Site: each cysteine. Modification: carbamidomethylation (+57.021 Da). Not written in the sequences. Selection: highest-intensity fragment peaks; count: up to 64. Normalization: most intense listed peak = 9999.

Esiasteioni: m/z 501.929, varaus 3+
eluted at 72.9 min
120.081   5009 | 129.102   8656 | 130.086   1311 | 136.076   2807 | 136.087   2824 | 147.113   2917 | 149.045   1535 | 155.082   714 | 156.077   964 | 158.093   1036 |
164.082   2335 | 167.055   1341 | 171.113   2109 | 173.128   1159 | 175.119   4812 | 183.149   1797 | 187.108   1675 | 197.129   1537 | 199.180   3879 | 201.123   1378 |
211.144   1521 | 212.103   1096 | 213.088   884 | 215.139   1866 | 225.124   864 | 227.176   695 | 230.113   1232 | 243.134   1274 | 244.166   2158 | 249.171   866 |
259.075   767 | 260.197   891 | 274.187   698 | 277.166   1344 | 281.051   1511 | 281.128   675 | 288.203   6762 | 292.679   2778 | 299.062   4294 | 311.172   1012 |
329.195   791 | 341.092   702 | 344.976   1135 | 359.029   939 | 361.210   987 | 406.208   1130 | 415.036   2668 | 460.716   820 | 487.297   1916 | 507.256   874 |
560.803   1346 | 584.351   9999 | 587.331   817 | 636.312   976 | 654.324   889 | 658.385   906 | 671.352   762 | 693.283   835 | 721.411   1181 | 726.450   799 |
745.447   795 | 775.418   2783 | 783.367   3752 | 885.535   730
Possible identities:
1. (+26)-HLETFEHPNVVR, 85%
Monoisotopic mass: 1502.7630 Da
Matched intensity: 37%
Backbone bonds with an ion: 10 of 11
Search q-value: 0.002
Protein match: Cyclin-dependent kinase 6 (CDK6, Q00534)
Residues: 67-78
Fragment annotation: 120.081 -> immonium F | 136.087 -> a1 | 158.093 -> y1-NH3 | 164.082 -> b1 | 175.119 -> y1 | 249.171 -> a2 | 274.187 -> y2 | 277.166 -> b2 | 292.679 -> y5++ | 311.172 -> internal-PNV | 361.210 -> y6++ | 406.208 -> b3 | 460.716 -> b7++ | 487.297 -> y4 | 507.256 -> b4 | 584.351 -> y5 | 636.312 -> b5-H2O | 654.324 -> b5 | 721.411 -> y6 | 783.367 -> b6

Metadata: Material from Homo sapiens was analysed. For digestion, trypsin was used. Run on Q Exactive HF, fragmented with HCD.